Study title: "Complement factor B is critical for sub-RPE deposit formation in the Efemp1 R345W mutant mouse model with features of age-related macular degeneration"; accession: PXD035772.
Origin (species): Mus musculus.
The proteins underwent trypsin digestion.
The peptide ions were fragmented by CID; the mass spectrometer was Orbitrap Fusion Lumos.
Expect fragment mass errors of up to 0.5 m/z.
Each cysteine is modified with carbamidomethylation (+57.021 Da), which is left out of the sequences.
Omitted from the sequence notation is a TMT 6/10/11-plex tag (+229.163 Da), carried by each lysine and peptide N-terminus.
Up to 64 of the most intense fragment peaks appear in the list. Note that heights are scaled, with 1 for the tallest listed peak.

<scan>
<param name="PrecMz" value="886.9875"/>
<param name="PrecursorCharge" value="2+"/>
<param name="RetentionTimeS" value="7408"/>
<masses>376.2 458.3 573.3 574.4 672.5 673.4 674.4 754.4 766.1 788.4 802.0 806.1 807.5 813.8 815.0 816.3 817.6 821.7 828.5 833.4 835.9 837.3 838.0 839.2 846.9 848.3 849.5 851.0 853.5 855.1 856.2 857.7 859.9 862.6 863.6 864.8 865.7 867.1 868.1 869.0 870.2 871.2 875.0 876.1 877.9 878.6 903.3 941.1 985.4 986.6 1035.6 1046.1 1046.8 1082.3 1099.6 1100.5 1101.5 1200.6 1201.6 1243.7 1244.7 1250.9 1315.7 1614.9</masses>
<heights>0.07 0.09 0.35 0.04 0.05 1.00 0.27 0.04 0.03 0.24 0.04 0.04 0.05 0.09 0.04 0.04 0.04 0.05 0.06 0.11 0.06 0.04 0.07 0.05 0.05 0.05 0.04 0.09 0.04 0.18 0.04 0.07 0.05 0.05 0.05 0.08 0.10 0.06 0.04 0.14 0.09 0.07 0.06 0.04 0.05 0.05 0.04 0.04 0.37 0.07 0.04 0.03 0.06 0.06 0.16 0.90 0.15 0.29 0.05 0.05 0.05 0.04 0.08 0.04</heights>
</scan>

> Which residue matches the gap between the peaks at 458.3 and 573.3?
A residue mass of 115.0, that of aspartate (D), matches the observed gap of 115.0.

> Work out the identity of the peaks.
376.2 -> y1 +K; 673.4 -> y4 +PSL; 788.4 -> y5 +D; 1099.6 -> y8 +PVD; 1200.6 -> y9 +T; 1315.7 -> y10 +D; 458.3 -> b2 +ID; 573.3 -> b3 +D; 985.4 -> b7; 1100.5 -> b8 +D; 754.4 -> b5-NH3; 574.4 -> b3 isotope; 986.6 -> b7 isotope; 1101.5 -> b8 isotope; 1201.6 -> y9 isotope

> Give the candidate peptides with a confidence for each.
  IDDTPVDDPSLK, probability 99%

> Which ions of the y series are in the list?
y1, y4, y5, y8, y9 and y10.

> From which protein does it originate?
F-box/LRR-repeat protein 3 (Fbxl3, Q8C4V4), residues 179 to 190.

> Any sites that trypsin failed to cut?
None present.